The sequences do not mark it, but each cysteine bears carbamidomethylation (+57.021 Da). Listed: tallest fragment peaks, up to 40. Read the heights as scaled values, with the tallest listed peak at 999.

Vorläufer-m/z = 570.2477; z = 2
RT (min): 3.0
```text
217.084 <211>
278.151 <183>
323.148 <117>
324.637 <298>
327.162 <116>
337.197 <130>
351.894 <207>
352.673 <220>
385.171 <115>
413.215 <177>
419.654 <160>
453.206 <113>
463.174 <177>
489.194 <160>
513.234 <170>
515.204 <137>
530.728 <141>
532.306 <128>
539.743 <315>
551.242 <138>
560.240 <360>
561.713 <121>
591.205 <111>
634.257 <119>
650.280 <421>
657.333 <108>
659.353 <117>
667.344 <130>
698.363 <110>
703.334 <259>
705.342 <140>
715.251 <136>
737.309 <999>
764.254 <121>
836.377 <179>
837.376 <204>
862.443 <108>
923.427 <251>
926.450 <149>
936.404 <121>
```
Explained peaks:
278.15	y2
650.28	y5
737.31	y6
836.38	y7
923.43	y8
217.08	b2
453.21	y8-H2O 2+
385.17	b4-H2O
First choice: DTSVSENEMK (confidence 99%)
Modified residues: none | Monoisotopic mass: 1138.4812 Da | Precursor error: -0.3 ppm | Protein: Ig domain protein (Cthe_2348, A3DHX1) | Protein positions: 692-701 | Order not fixed by the main ion series: D1-T2, E6-E8, M9-K10

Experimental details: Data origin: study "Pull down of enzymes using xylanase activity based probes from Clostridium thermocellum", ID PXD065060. The specimen is from Acetivibrio thermocellus DSM 2360. Recorded for this sample: strain: DSM 2360; material: secretome; medium: MTC medium with cellobiose. Digestion enzyme: trypsin. MS used: timsTOF HT.